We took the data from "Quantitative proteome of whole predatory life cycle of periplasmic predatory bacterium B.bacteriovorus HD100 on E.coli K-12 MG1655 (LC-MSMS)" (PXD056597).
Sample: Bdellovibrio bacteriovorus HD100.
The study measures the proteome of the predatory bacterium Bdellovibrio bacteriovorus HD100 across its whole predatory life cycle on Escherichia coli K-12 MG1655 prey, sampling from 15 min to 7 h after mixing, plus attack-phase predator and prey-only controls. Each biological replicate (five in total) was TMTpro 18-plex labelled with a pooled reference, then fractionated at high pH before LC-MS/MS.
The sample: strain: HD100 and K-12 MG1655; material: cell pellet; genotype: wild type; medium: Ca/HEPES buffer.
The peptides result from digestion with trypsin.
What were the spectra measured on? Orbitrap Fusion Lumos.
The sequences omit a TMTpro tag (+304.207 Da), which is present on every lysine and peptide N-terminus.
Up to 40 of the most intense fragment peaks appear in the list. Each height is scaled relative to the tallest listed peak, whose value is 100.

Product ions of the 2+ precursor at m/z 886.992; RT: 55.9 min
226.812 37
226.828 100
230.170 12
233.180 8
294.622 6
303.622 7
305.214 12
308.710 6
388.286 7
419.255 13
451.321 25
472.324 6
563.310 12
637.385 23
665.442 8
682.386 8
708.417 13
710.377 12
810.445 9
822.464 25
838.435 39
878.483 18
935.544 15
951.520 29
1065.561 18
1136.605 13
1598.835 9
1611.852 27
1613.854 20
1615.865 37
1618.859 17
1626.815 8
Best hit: NGSFQINAGEK (confidence 99%)
PTMs: only the fixed ones
Elemental formula: C65[13C]14H127N17[15N]4O24
Monoisotopic mass: 1771.9714 Da
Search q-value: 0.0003
From protein: ABC transporter, ATP-binding protein (Bd1414, Q6MN48)
Organism: Bdellovibrio bacteriovorus
Residues whose order the peaks leave open: G2-S3, G9-E10
Peak identities: 838.435: b5 | 951.520: b6 | 451.321: y1 | 822.464: y5 | 637.385: y3 | 878.483: precursor-NH3++ | 1065.561: b7 | 935.544: y6 | 1136.605: b8 | 419.255: b1 | 708.417: y4 | 305.214: intact tag | 563.310: b3 | 710.377: b4 | 810.445: a5 | 682.386: a4